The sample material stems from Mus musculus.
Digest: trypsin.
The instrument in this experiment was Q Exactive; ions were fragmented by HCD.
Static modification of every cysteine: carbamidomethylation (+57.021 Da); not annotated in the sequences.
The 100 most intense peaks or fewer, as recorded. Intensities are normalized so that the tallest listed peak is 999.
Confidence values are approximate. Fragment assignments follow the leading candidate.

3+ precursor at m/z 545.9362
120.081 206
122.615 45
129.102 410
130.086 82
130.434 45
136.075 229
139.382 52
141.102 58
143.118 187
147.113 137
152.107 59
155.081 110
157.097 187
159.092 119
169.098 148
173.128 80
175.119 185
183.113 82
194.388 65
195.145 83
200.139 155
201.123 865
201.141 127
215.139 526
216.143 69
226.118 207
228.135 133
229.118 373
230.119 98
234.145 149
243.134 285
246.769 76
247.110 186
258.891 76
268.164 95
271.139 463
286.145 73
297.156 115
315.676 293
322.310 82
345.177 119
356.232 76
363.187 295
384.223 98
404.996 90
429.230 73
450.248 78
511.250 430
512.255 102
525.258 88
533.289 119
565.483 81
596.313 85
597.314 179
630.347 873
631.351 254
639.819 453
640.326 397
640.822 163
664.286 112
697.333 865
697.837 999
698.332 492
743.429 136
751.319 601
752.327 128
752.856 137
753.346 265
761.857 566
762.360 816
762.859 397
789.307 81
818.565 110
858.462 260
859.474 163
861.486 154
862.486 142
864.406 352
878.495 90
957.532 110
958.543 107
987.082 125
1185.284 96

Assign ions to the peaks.
120.081 → immonium F
136.075 → immonium Y
175.119 → y1
215.139 → a2
216.143 → a2 13C
243.134 → b2
363.187 → y5++
450.248 → y3
511.250 → b8-H2O++
596.313 → y8++
597.314 → y4
639.819 → y9++
640.326 → y9++ 13C
640.822 → y9++ 13C2
697.333 → y10++
697.837 → y10++ 13C
698.332 → y10++ 13C2
752.856 → y11-H2O++
753.346 → y11-NH3++
761.857 → y11++
762.360 → y11++ 13C
762.859 → y11++ 13C2

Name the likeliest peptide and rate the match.
LEDSYRFQFFQR
Posterior probability: 99%
Looks chimeric with: GVNLPGAAVDLPAVSEK [z=3] - y1 147.113, b2 157.097, b3 271.139, b4 384.223, y5 533.289, y6 630.347, y7 743.429, y8 858.462